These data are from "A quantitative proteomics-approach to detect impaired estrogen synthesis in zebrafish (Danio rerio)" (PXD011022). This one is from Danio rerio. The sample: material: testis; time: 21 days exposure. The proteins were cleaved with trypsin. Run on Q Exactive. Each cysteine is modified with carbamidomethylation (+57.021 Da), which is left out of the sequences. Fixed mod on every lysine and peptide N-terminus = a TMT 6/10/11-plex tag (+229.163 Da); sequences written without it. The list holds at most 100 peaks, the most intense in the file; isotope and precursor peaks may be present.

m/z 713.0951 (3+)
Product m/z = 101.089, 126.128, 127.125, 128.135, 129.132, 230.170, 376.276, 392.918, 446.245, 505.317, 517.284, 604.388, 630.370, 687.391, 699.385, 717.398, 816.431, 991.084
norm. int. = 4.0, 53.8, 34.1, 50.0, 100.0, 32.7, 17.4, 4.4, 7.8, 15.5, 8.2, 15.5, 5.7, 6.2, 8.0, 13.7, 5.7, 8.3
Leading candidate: SEAISIALNEFKK
Probability: 99%
Error: -6.0 ppm; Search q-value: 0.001; Protein's organism: Danio rerio
Fragment ions:
| m/z | ion |
|---|---|
| 126.128 | reporter ion |
| 127.125 | reporter ion |
| 128.135 | reporter ion |
| 129.132 | reporter ion |
| 230.170 | cleaved tag |
| 376.276 | y1 |
| 446.245 | b2 |
| 517.284 | b3 |
| 630.370 | b4 |
| 699.385 | b5-H2O |
| 717.398 | b5 |